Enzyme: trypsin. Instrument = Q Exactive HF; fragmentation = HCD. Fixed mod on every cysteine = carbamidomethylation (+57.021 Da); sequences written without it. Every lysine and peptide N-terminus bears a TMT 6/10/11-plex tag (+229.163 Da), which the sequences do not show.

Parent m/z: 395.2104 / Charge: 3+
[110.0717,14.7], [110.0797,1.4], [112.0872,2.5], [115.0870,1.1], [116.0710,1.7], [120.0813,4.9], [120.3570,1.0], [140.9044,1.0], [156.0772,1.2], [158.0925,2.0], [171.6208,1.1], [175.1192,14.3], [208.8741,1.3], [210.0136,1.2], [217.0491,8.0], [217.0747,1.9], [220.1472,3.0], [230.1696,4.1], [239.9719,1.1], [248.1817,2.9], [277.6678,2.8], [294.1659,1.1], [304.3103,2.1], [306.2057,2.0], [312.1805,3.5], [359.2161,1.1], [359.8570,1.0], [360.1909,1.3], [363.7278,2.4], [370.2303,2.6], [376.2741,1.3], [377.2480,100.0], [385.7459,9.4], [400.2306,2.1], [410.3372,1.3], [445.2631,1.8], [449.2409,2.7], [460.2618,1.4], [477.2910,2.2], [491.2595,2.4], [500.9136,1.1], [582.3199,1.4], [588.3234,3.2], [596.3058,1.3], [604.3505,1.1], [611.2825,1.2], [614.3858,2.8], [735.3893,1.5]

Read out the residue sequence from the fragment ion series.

Precursor record: m/z 395.2104 | charge 3+ | neutral mass 1182.609 Da.

With water plus a proton (19.018) as the starting point, the y ladder from the C-terminus reads:
y1 175.1192: +156.1014 = R
y2 312.1805: +137.0613 = H
y3 449.2409: +137.0604 = H
y4 596.3058: +147.0649 = F
Step from the final y ion to the whole peptide (MH+): 587.31 = an unresolved gap

b fragments, read from the N-terminus, starting with one proton (1.007):
b1 359.2161: +358.2088 = E with the terminal +229.16
b2 460.2618: +101.0457 = T
b3 588.3234: +128.0616 = Q
b4 735.3893: +147.0659 = F
Gap between the last b ion and the whole peptide (MH+, less water): 430.22 = an unresolved gap

The matching peptide is ETQFHHR; 1182.610 Da is its calculated mass.

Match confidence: very strong
What each peak is:
- 175.1192: y1
- 312.1805: y2
- 449.2409: y3
- 596.3058: y4
- 359.2161: b1
- 460.2618: b2
- 588.3234: b3
- 735.3893: b4
- 158.0925: y1-NH3
- 110.0717: immonium H
- 112.0872: immonium R-NH3
- 120.0813: immonium F
- 230.1696: tag ion